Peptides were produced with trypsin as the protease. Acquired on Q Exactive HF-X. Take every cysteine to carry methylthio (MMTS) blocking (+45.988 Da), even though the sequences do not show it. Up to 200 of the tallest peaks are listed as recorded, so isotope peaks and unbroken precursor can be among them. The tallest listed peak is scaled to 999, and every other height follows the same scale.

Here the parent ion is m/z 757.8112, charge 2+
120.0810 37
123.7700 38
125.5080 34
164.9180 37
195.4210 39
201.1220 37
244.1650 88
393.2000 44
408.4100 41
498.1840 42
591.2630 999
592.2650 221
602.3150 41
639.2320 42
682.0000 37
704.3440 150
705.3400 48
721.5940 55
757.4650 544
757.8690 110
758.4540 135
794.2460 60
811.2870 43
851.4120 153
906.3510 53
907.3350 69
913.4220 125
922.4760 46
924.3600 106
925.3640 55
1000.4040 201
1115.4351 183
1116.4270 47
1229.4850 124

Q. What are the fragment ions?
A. 244.1650 y(2) +PK, 591.2630 y(5) +PCT, 704.3440 y(6) +I, 851.4120 y(7) +F, 1000.4040 y(8) +C, 1115.4351 y(9) +D, 1229.4850 y(10) +N, 924.3600 b(8), 498.1840 b(5)-NH3, 794.2460 b(7)-NH3, 906.3510 b(8)-H2O, 907.3350 b(8)-NH3, 120.0810 immonium F, 592.2650 y(5) 13C, 925.3640 b(8) 13C

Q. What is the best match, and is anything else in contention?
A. GDLNDCFIPCTPK - almost certain, 99%

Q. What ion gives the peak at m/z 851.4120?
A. Peak at m/z 851.4120, assigned y(7): the last 7 residues (FIPCTPK), charge 1+.

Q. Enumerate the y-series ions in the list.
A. y2, y5, y6, y7, y8, y9 and y10.